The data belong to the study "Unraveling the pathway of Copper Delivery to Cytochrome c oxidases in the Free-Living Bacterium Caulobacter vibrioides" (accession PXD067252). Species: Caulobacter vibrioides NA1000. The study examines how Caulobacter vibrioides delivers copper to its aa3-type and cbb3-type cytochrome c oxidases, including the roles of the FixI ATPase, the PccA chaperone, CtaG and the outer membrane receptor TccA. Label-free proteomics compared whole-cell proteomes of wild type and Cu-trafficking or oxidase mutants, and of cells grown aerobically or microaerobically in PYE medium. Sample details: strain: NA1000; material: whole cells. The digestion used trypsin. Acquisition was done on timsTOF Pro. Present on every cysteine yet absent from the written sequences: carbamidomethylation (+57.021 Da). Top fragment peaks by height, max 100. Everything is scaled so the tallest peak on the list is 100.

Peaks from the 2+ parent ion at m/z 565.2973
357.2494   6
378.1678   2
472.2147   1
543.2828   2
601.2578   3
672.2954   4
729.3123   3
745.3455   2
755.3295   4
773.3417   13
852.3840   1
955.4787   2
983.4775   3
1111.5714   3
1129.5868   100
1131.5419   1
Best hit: RGEEEATPIK, probability 99%
Modified residues: none; Elemental formula: C47H80N14O18; Precursor mass error: +2.3 ppm; Share of listed intensity explained: 94%; Cleavages seen: 5 of 9; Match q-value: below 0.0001; Taxon: Caulobacter vibrioides; Measured neutral mass: 1128.580 Da
What each peak is:
mz,ion
357.2494,y3
378.1678,b7-H2O²⁺
472.2147,b4
601.2578,b5
672.2954,b6
745.3455,a7
755.3295,b7-H2O
773.3417,b7
852.3840,b8-H2O
955.4787,y9-H2O
983.4775,b9
1129.5868,precursor